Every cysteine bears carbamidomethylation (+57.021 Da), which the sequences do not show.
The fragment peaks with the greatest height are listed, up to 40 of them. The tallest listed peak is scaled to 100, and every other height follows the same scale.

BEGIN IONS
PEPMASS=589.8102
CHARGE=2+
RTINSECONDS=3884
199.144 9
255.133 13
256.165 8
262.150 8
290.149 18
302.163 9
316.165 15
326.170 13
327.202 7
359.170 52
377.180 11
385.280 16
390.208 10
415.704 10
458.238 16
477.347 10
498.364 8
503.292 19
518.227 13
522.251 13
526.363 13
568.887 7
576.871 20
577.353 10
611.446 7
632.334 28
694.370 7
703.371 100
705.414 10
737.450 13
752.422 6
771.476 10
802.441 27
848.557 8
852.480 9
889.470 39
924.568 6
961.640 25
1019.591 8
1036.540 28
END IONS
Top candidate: [Carbamyl]-VFSVAELQSR
Conf.: firm, 99%
PTMs: carbamylation on the N-terminus; Precursor error: -2.8 ppm; Matched intensity: 54%; Bonds covered: 8 of 9; Source protein: Trafficking protein particle complex subunit 5 (TRAPPC5, Q8IUR0); Organism: Homo sapiens; Order not fixed by the main ion series: S9-R10
Explained peaks: 262.15 is y2, 390.21 is y3, 503.29 is y4, 632.33 is y5, 703.37 is y6, 802.44 is y7, 889.47 is y8, 1036.54 is y9, 290.15 is b2, 377.18 is b3, 359.17 is b3-H2O, 458.24 is b4-H2O

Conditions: The material is from Homo sapiens. Conditions of this sample: strain: BT-474; material: cultured breast cancer cells; extract: full proteome, hydrophilic strong anion exchange fractionation; fraction: 6. Digest: trypsin. Fragmented using HCD.